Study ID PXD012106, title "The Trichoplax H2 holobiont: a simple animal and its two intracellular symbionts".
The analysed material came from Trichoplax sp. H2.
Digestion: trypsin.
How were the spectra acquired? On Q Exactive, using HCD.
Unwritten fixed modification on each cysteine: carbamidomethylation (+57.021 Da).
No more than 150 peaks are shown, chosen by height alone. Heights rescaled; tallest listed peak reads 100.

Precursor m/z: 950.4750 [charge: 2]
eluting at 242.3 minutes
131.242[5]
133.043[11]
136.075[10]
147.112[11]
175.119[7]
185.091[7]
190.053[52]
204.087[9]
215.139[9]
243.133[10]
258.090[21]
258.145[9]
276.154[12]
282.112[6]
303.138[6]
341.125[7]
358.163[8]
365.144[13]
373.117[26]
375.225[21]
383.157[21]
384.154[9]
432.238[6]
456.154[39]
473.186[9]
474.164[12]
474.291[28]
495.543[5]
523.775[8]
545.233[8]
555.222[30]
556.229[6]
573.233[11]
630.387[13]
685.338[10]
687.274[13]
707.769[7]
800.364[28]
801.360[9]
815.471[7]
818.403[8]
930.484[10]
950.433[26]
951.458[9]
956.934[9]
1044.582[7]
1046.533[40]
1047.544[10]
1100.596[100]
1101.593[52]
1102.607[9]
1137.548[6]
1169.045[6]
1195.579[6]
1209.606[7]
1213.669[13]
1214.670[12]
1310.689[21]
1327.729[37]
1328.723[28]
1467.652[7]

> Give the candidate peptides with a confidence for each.
DPCTVNIGLDNAGVVVEK (confident)

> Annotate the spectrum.
133.043 -> C(cam) immonium; 147.112 -> y1; 185.091 -> a2; 258.090 -> internal PC; 258.145 -> y2-H2O; 276.154 -> y2; 373.117 -> b3; 375.225 -> y3; 456.154 -> b4-H2O; 474.164 -> b4; 474.291 -> y4; 555.222 -> b5-H2O; 556.229 -> b5-H2O isotope; 573.233 -> b5; 630.387 -> y6; 685.338 -> internal PCTVNI; 687.274 -> b6; 800.364 -> b7; 801.360 -> b7 isotope; 815.471 -> y8; 930.484 -> y9; 1100.596 -> y11; 1101.593 -> y11 isotope; 1213.669 -> y12; 1214.670 -> y12 isotope; 1310.689 -> y13-NH3; 1327.729 -> y13; 1328.723 -> y13 isotope

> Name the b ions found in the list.
b3, b4, b5, b6 and b7.

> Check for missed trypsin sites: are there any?
Zero.